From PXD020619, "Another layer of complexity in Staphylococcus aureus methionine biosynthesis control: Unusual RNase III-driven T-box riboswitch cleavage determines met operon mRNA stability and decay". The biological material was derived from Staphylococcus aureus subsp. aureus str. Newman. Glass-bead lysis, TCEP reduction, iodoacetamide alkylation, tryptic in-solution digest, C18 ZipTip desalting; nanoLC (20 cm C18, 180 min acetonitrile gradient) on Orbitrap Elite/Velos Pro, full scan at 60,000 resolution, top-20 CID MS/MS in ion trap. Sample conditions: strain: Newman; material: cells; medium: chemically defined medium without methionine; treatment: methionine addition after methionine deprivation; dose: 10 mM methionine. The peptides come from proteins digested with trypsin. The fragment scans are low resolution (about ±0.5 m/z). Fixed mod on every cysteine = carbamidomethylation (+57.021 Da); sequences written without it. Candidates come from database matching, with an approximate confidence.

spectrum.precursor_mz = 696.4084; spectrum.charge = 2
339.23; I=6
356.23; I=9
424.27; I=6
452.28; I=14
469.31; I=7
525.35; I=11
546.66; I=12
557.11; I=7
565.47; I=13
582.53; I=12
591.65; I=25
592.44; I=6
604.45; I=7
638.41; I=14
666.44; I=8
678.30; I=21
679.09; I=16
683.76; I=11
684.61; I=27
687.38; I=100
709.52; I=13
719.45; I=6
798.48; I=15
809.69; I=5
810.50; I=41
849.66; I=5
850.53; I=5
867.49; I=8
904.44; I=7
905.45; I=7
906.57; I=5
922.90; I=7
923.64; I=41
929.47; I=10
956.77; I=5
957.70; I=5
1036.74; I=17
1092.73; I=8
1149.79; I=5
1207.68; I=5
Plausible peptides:
1. QNLIITAIQQNK[Label:13C(6)15N(2)] (confidence 99%)
Formula: C54[13C]6H106N16[15N]2O19; Calculated monoisotopic mass: 1390.8024 Da; Precursor mass error: -0.1 ppm; Explained intensity: 60%; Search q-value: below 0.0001; Organism: Staphylococcus aureus; Observed mass: 1390.802 Da; Order not shown by the fragments: Q1-N2, Q9-K12
Interpreted peaks: 525.35 y4, 638.41 y5, 709.52 y6, 810.50 y7, 923.64 y8, 1036.74 y9, 1149.79 y10, 356.23 b3, 469.31 b4, 582.53 b5, 867.49 b8, 339.23 b3-NH3, 452.28 b4-NH3, 565.47 b5-NH3, 666.44 b6-NH3, 849.66 b8-H2O, 850.53 b8-NH3, 687.38 precursor-H2O++